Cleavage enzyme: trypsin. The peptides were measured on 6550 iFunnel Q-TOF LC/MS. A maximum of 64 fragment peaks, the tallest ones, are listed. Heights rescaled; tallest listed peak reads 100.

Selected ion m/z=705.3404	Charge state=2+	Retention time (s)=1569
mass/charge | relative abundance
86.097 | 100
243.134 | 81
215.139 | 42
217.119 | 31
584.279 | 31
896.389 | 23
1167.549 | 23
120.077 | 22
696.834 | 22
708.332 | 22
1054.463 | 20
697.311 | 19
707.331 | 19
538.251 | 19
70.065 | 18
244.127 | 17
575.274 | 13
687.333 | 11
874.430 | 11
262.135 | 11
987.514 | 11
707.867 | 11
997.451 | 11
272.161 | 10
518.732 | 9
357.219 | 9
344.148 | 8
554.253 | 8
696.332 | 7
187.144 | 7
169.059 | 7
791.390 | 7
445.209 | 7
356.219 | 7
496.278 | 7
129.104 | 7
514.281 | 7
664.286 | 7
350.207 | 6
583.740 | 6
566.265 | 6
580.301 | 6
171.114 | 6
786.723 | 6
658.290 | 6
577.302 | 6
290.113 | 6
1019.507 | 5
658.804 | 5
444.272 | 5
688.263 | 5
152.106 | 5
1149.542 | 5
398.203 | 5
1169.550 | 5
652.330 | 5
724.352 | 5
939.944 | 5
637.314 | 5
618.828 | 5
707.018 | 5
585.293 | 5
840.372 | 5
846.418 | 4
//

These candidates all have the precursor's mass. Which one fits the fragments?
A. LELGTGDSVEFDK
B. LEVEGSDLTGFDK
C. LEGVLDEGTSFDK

Best fit: A

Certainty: 99%
Interpreted peaks: 86.097 is L/I immonium, 171.114 is internal-LG, 215.139 is a2, 243.134 is b2, 244.127 is y2-H2O, 262.135 is y2, 272.161 is internal-LGT, 356.219 is b3, 496.278 is b5-H2O, 514.281 is b5, 518.732 is y10-H2O++, 538.251 is y4, 575.274 is y11-H2O++, 584.279 is y11++, 637.314 is y5, 696.332 is p-H2O++, 696.834 is p-NH3++, 707.331 is y6-NH3, 724.352 is y6, 896.389 is y8, 997.451 is y9, 1054.463 is y10, 1149.542 is y11-H2O, 1167.549 is y11